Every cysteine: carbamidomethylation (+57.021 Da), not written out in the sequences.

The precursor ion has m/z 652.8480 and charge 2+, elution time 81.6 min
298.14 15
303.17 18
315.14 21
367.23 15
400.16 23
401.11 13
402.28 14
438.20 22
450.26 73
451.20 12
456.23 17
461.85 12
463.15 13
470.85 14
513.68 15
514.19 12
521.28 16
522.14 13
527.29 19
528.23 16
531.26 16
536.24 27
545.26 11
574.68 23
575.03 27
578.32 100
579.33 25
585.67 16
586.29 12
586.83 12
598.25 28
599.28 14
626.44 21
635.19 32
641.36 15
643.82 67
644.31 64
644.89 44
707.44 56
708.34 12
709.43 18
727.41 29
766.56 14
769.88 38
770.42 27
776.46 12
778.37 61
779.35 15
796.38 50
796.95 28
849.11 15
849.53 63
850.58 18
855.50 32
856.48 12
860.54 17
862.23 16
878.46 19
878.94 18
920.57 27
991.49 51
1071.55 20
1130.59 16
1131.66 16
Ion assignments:
y2 +QR 303.17
y3 +F 450.26
y4 +A 521.28
y5 +G 578.32
y6 +E 707.44
y7 +A 778.37
y8 +A 849.53
y9 +A 920.57
b5 456.23
b6 +A 527.29
b8 +AE 727.41
b10 +GA 855.50
b12 +FQ 1130.59
b4-H2O 367.23
b5-H2O 438.20
b8-H2O 709.43
precursor-H2O 2+ 643.82
y3 iso1 451.20
y5 iso1 579.33
y6 iso1 708.34
y7 iso1 779.35
y8 iso1 850.58
b10 iso1 856.48
Possible sequences:
* LASLAAAEGAFQR, probability 0.99
Calculated mass: 1303.6884 Da
Error: -5.4 ppm
Bond coverage: 9 of 12
Protein: Sugar phosphate phosphatase (AB1Y20_018980, A0AB34JPQ9)
Species: Prymnesium parvum
Neutral mass: 1303.681 Da

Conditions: Source organism: Prymnesium parvum. The peptides come from proteins digested with trypsin. Data were collected with CID fragmentation on Orbitrap Fusion. Fragment tolerance: 0.5 m/z.